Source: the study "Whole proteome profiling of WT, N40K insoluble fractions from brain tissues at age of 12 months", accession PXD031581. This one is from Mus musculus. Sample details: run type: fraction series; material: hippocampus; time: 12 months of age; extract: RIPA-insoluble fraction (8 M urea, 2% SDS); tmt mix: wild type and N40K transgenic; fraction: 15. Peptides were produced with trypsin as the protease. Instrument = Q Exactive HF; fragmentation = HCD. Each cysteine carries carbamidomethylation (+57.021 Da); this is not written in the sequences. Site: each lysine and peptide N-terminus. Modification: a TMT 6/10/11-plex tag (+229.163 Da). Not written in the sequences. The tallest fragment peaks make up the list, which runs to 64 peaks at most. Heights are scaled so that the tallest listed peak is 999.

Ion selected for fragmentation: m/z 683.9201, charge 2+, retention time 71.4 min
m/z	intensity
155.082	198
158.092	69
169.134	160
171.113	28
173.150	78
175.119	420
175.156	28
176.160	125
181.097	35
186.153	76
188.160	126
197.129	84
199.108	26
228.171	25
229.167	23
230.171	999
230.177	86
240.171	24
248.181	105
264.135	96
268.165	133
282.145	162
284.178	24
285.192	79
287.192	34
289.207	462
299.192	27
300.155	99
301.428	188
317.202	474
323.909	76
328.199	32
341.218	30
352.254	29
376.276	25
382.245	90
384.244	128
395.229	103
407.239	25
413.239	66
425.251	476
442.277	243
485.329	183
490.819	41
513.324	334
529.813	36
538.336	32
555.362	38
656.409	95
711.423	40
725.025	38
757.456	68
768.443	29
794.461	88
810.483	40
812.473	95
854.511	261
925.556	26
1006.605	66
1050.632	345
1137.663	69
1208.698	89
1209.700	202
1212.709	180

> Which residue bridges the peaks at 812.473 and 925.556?
Observed 113.083, residue mass 113.084, matched to leucine or isoleucine (L/I).

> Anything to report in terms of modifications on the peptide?
No, none to report.

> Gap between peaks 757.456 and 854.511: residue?
The difference is 97.055, which corresponds to proline (P), residue mass 97.053.

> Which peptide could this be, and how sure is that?
SPVPTTLPGLR
How sure: firm

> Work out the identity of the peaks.
175.119 = y1 +R; 442.277 = y4 +PGL; 555.362 = y5 +L; 656.409 = y6 +T; 757.456 = y7 +T; 854.511 = y8 +P; 1050.632 = y10 +PV; 317.202 = b1 +S; 513.324 = b3 +PV; 711.423 = b5 +PT; 812.473 = b6 +T; 925.556 = b7 +L; 158.092 = y1-NH3; 328.199 = y3-NH3; 425.251 = y4-NH3; 538.336 = y5-NH3; 794.461 = b6-H2O; 289.207 = a1; 485.329 = a3; 155.082 = int PG; 169.134 = int PV-CO; 171.113 = int GL; 181.097 = int PT-H2O; 197.129 = int PV; 199.108 = int PT; 268.165 = int LPG; 282.145 = int PTT-H2O; 300.155 = int PTT; 395.229 = int PVPT; 413.239 = int PTTL; 230.171 = cleaved tag

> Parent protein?
Tensin-2 (Tns2, Q8CGB6), residues 1003 to 1013.

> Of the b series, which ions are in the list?
b1, b3, b5, b6 and b7.